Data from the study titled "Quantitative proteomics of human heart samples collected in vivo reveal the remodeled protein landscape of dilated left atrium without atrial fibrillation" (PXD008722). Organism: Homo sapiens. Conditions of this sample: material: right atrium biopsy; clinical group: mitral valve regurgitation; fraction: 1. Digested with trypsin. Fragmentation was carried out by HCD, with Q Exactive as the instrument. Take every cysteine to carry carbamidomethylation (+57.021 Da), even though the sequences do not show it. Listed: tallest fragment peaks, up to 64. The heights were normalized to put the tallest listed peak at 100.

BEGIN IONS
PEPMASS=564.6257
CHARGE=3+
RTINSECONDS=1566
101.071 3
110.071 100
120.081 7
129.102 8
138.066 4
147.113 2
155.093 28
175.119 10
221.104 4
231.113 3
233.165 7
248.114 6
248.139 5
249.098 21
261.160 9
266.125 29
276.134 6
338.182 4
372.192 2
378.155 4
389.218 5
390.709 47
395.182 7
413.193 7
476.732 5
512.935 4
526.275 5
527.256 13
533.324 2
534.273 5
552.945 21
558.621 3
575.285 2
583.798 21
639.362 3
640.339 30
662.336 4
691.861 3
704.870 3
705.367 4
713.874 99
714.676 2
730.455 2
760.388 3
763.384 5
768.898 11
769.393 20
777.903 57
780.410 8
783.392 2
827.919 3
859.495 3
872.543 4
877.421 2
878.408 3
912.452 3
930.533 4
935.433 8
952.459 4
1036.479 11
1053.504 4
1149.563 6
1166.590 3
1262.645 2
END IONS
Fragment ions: immonium Q at 101.071 | immonium H at 110.071 | immonium F at 120.081 | y1 at 175.119 | internal FL-CO at 233.165 | b2-H2O at 248.114 | internal QF-CO at 248.139 | b2-NH3 at 249.098 | internal FL at 261.160 | b2 at 266.125 | internal QF at 276.134 | y2 at 338.182 | internal QFL at 389.218 | y6²⁺ at 390.709 | b3-H2O at 395.182 | b3 at 413.193 | y8²⁺ at 476.732 | b4 at 526.275 | y9²⁺ at 527.256 | y4-NH3 at 534.273 | precursor-H2O³⁺ at 558.621 | y10-NH3²⁺ at 575.285 | y10²⁺ at 583.798 | b5 at 639.362 | y11²⁺ at 640.339 | y5-NH3 at 662.336 | y12-H2O²⁺ at 704.870 | y12-NH3²⁺ at 705.367 | y12²⁺ at 713.874 | y6-NH3 at 763.384 | y13-H2O²⁺ at 768.898 | y13-NH3²⁺ at 769.393 | y13²⁺ at 777.903 | y6 at 780.410 | y7-H2O at 877.421 | y7-NH3 at 878.408 | b8 at 912.452 | y8-NH3 at 935.433 | y8 at 952.459 | y9-NH3 at 1036.479 | y9 at 1053.504 | y10-NH3 at 1149.563 | y10 at 1166.590 | y11-NH3 at 1262.645
Possible identities:
1) HQFLLTGDTQGRYR (prob. 99%)
PTMs: none | Formula: C74H114N24O22 | Mass error: +0.8 ppm | Matched intensity: 85% | Bond coverage: 9 of 13 | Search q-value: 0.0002 | Taxon: Homo sapiens